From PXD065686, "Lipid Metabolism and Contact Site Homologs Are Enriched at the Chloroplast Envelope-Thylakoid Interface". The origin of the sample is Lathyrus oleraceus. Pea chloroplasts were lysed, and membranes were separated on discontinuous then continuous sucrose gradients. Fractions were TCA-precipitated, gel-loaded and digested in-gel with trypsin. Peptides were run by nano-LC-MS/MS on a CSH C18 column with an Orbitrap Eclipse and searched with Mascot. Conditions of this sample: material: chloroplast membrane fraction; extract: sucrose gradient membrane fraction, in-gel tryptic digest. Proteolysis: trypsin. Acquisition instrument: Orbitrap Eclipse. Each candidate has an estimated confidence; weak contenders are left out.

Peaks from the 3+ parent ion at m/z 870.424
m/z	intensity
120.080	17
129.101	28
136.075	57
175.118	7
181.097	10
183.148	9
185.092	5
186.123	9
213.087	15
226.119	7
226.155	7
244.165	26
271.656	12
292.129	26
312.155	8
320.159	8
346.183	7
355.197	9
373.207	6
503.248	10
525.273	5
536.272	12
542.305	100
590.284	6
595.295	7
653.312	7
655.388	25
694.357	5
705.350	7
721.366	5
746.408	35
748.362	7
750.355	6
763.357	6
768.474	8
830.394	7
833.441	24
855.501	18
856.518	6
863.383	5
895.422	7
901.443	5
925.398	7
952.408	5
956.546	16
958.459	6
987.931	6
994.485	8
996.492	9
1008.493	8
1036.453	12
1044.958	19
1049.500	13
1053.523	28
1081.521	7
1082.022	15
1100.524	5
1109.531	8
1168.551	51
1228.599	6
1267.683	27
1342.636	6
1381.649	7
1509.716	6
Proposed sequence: GVYQFVDKYGANVDGYSPIYEPK
Est. probability: 99%
Modifications: none
Elemental formula: C122H173N27O37
Calculated monoisotopic mass: 2608.2486 Da
Intensity explained: 50%
Bonds covered: 15 of 22
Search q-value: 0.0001
Protein: Photosystem II 10 kDa polypeptide, chloroplastic (KIW84_010153, A0A9D5BDU1)
Organism: Pisum sativum
Neutral mass: 2608.250 Da
Residues the ladder does not order: G1-Y3, D7-Y9, G10-A11, P18-I19, P22-K23
Peak assignments: 120.080: Imm-F; 129.101: a2+; 136.075: Imm-Y; 185.092: internal SP; 226.155: y2-H2O+; 244.165: y2+; 292.129: internal YQ; 320.159: b3+; 355.197: y3-H2O+; 373.207: y3+; 503.248: internal PIYE; 536.272: y4+; 595.295: b5+; 694.357: b6+; 721.366: b13++; 746.408: y6+; 833.441: y7+; 958.459: y17++; 996.492: y8+; 1053.523: y9+; 1081.521: y19++; 1082.022: y19++ iso1; 1100.524: b9+; 1168.551: y10+; 1228.599: b11+; 1342.636: b12+; 1381.649: y12+; 1509.716: y14+